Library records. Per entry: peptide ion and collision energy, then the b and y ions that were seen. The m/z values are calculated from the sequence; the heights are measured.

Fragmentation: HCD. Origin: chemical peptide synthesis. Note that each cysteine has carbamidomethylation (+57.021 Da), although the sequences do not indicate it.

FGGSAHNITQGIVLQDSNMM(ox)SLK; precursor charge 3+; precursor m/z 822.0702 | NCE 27
147.113 / 12 y1
205.097 / 2 b2
260.197 / 6 y2
262.119 / 2 b3
347.229 / 16 y3
370.177 / 1 y6++
443.214 / 2 b9++
494.264 / 6 y4
507.244 / 7 b10++
535.236 / 12 y9++
535.754 / 94 b11++
557.247 / 4 b6
591.778 / 17 y10++
592.296 / 55 b12++
625.305 / 8 y5
641.312 / 4 y11++
641.831 / 31 b13++
671.290 / 6 b7
698.373 / 5 b14++
739.348 / 10 y6
762.402 / 7 b15++
784.374 / 16 b8
826.380 / 27 y7
885.421 / 10 b9
941.407 / 58 y8
954.482 / 2 y17++
1013.480 / 11 b10
1069.465 / 51 y9
1070.501 / 100 b11
1182.549 / 42 y10
1183.585 / 55 b12
1281.618 / 21 y11
1282.654 / 32 b13
1395.738 / 6 b14
1451.723 / 2 y13

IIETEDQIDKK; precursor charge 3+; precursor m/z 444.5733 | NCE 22
138.108 / 1 y2++
147.113 / 1 y1
227.175 / 13 b2
275.208 / 6 y2
316.192 / 1 y5++
356.218 / 1 b3
373.706 / 1 y6++
390.235 / 2 y3
438.227 / 1 y7++
488.751 / 10 y8++
503.319 / 2 y4
553.272 / 100 y9++
586.308 / 1 b5
609.814 / 55 y10++
631.377 / 2 y5
701.335 / 1 b6
746.404 / 2 y6
829.394 / 1 b7
875.447 / 2 y7
976.495 / 2 y8
1057.505 / 1 b9
1105.537 / 1 y9

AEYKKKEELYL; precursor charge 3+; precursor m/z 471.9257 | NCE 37
132.102 / 100 y1
201.087 / 53 b2
295.165 / 18 y2
364.150 / 4 b3
439.243 / 3 b7++
492.245 / 2 b4
503.764 / 8 b8++
560.306 / 24 b9++
620.340 / 7 b5
641.838 / 8 b10++
748.435 / 2 b6
877.478 / 3 b7
1006.520 / 9 b8
1119.604 / 3 b9

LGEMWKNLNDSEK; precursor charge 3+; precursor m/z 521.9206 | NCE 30
147.113 / 23 y1
171.113 / 20 b2
300.155 / 13 b3
363.187 / 13 y3
474.243 / 11 y8++
478.214 / 4 y4
567.283 / 22 y9++
592.257 / 17 y5
632.803 / 19 y10++
697.324 / 16 y11++
705.341 / 7 y6
725.835 / 100 y12++
819.384 / 22 y7
859.413 / 3 b7
947.479 / 19 y8
1133.559 / 8 y9

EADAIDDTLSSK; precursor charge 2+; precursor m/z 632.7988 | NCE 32
147.113 / 4 y1
201.087 / 9 b2
234.145 / 10 y2
316.114 / 13 b3
321.177 / 26 y3
387.151 / 10 b4
434.261 / 8 y4
439.727 / 2 y8++
500.235 / 1 b5
535.309 / 16 y5
650.336 / 18 y6
765.362 / 100 y7
878.447 / 47 y8
949.484 / 16 y9
1064.511 / 25 y10
1135.548 / 2 y11

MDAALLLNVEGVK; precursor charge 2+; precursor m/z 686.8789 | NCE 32
147.113 / 30 y1
246.181 / 4 y2
247.075 / 72 b2
303.203 / 28 y3
318.112 / 94 b3
389.149 / 39 b4
432.245 / 23 y4
502.233 / 17 b5
531.314 / 15 y5
615.317 / 6 b6
645.357 / 48 y6
728.401 / 2 b7
758.441 / 91 y7
871.525 / 100 y8
984.609 / 66 y9
1055.646 / 26 y10
1126.683 / 16 y11
1241.710 / 11 y12

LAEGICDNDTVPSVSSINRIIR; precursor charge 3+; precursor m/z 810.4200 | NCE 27
185.128 / 18 b2
314.171 / 12 b3
371.193 / 15 b4
484.277 / 6 b5
621.370 / 32 y11++
670.904 / 8 y12++
721.428 / 18 y13++
778.941 / 10 y14++
835.963 / 26 y15++
893.476 / 34 y16++
973.492 / 100 y17++
1030.034 / 12 y18++
1058.544 / 37 y19++
1123.066 / 14 y20++

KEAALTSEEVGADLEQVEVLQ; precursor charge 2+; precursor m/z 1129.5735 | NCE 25
147.076 / 37 y1
258.145 / 2 b2
260.160 / 76 y2
329.182 / 6 b3
359.229 / 20 y3
400.219 / 10 b4
488.271 / 28 y4
513.303 / 26 b5
587.340 / 11 y5
614.351 / 18 b6
651.315 / 5 b13++
701.383 / 8 b7
707.857 / 3 b14++
715.398 / 13 y6
772.378 / 9 b15++
830.425 / 19 b8
836.407 / 36 b16++
844.441 / 5 y7
885.941 / 47 b17++
950.463 / 100 b18++
957.525 / 5 y8
959.468 / 22 b9
999.997 / 86 b19++
1056.539 / 36 b20++
1058.536 / 67 b10
1072.552 / 5 y9
1115.558 / 8 b11
1186.595 / 19 b12
1200.611 / 12 y11
1299.679 / 5 y12
1301.622 / 10 b13
1414.706 / 8 b14
1543.749 / 6 b15
1671.807 / 2 b16

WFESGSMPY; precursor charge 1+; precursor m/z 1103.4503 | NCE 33
279.134 / 100 y2
334.155 / 26 b2
410.174 / 16 y3
463.198 / 22 b3
550.230 / 5 b4
607.251 / 4 b5
694.283 / 9 b6
825.324 / 16 b7

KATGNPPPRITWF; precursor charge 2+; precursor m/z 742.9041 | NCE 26
166.086 / 2 y1
200.139 / 10 b2
301.187 / 7 b3
352.166 / 6 y2
358.208 / 6 b4
453.213 / 1 y3
458.756 / 1 y7++
460.259 / 1 b9++
472.251 / 26 b5
507.282 / 15 y8++
516.801 / 1 b10++
564.303 / 1 y9++
567.325 / 8 b11++
569.304 / 8 b6
643.338 / 2 y11++
660.365 / 24 b12++
678.857 / 3 y12++
722.398 / 1 y5
819.451 / 4 y6
916.504 / 24 y7
1013.557 / 100 y8
1032.595 / 1 b10
1127.600 / 7 y9
1133.643 / 2 b11
1184.621 / 9 y10
1285.669 / 8 y11
1356.706 / 5 y12

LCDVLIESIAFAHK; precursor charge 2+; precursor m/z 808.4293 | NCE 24
147.113 / 23 y1
274.122 / 41 b2
284.172 / 12 y2
355.209 / 9 y3
389.149 / 66 b3
488.217 / 59 b4
502.277 / 17 y4
573.314 / 32 y5
601.301 / 51 b5
671.872 / 8 y12++
686.398 / 20 y6
714.385 / 26 b6
751.887 / 23 y13++
773.430 / 37 y7
843.428 / 8 b7
902.473 / 99 y8
1015.557 / 100 y9
1128.641 / 71 y10
1227.710 / 12 y11
1261.650 / 8 b11
1342.737 / 42 y12
1469.746 / 9 b13